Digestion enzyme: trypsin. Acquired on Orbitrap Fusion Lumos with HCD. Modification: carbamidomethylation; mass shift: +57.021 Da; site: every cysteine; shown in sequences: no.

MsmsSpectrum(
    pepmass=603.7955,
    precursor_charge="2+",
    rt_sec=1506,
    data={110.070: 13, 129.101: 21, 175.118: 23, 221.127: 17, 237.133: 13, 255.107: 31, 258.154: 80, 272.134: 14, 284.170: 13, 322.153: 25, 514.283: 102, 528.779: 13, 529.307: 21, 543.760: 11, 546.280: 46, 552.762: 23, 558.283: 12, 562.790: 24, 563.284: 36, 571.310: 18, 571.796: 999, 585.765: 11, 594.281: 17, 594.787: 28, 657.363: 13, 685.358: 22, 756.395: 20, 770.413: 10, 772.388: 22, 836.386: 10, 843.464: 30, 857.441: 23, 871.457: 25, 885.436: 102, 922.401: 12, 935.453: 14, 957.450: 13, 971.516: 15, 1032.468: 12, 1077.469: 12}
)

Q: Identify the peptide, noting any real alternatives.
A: DRVNSIAEM(+15.99)R
ID confidence: 99%

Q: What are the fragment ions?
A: y1 at 175.118; y2 at 322.153; y7 at 836.386; y8 at 935.453; y9 2+ at 546.280; b2 at 272.134; b6 at 685.358; b7 at 756.395; b8 at 885.436; b9 at 1032.468; y2-CH4SO at 258.154; y7-CH4SO at 772.388; y8-CH4SO at 871.457; y9-CH4SO 2+ at 514.283; b2-NH3 at 255.107; a6 at 657.363; a8 at 857.441; precursor-CH4SO 2+ at 571.796; precursor-H2O 2+ at 594.787

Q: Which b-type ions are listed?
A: b2, b6, b7, b8 and b9.